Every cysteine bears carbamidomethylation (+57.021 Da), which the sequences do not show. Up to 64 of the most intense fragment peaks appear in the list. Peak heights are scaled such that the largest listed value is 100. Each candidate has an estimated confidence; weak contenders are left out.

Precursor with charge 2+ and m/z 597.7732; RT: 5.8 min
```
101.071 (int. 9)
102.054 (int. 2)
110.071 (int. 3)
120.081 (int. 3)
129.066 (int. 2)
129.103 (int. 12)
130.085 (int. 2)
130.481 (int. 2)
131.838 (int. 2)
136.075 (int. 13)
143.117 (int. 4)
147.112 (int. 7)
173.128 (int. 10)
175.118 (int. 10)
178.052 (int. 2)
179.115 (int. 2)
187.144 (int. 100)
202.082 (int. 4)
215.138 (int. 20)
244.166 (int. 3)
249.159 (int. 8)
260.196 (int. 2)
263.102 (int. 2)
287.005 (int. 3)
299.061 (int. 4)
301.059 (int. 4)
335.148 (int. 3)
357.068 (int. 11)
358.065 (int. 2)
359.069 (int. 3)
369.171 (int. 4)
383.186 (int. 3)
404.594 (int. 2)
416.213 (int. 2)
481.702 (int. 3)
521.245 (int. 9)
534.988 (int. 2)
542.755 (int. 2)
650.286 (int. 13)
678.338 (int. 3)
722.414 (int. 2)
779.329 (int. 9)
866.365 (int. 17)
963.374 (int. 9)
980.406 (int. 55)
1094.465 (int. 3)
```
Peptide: TINSEESVCR - 0.99
Bond coverage: 7 of 9
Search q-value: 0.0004
From protein: Heat shock protein 88 (hspH, Q6TMK3)
Observed mass: 1193.532 Da
Labelled peaks:
* 102.054 = immonium E
* 175.118 = y1
* 187.144 = a2
* 202.082 = internal-NS
* 215.138 = b2
* 335.148 = y2
* 416.213 = b4
* 481.702 = y8-H2O^2
* 521.245 = y4
* 650.286 = y5
* 779.329 = y6
* 866.365 = y7
* 963.374 = y8-NH3
* 980.406 = y8

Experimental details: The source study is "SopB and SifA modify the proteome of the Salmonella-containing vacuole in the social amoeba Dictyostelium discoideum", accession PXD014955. Species in the dataset: Dictyostelium discoideum and Salmonella enterica subsp. enterica serovar Typhimurium str. 14028S. Sample details: fraction: gel slice 3. Proteolytic enzyme: trypsin. The fragmentation method was HCD, and the measurements were made on Q Exactive.